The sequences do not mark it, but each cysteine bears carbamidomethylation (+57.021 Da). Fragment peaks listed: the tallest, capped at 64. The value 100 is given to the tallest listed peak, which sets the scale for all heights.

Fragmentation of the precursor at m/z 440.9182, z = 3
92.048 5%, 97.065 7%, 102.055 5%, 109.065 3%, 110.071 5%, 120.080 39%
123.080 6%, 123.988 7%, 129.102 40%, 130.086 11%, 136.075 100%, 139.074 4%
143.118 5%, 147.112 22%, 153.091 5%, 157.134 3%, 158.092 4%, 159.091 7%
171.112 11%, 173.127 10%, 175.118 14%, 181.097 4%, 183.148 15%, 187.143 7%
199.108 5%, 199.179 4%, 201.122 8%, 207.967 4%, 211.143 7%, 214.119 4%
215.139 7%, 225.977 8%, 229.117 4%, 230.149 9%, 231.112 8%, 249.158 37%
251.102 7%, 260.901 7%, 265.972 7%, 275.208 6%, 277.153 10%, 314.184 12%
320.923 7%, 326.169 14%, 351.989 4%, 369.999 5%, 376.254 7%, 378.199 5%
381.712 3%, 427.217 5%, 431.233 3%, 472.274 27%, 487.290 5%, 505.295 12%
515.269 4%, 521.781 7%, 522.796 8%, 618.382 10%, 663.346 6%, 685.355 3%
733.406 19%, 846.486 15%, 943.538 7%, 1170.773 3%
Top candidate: YLTPLDIETKK
Match probability: 99%
Formula: C61H101N13O19
Monoisotopic mass: 1319.7337 Da
Mass error: -0.7 ppm
Bond coverage: 9 of 10
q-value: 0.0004
Matched peaks:
  136.075 Y immonium
  129.102 y1-H2O
  249.158 a2
  472.274 y8²⁺
  147.112 y1
  733.406 y6
  846.486 y7
  183.148 internal-PL-CO
  326.169 internal-PLD
  505.295 y4
  130.086 y1-NH3
  171.112 internal-TP-CO
  277.153 b2
  618.382 y5
  230.149 internal-TK
  522.796 y9²⁺
  201.122 internal-LD-CO
  187.143 internal-LT-CO
  211.143 internal-PL
  376.254 y3
  943.538 y8
  215.139 internal-LT
  275.208 y2
  487.290 y4-H2O
  199.108 internal-TP
  427.217 internal-TPLD
  102.055 E immonium
  378.199 b3
  181.097 internal-TP-H2O
  229.117 internal-LD
  685.355 b6-H2O

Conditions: Sample details: organism: bacterioplankton community (unclassified bacteria); material: seawater, 0.2-3 µm filter fraction (free-living bacteria); setting: coastal North Sea, 1 m depth, spring phytoplankton bloom; time: sampling day 7; time of day: 9 pm (late); fraction: gel slice 19. Proteins were subjected to digestion with trypsin. Instrument: Q Exactive; fragmentation: HCD.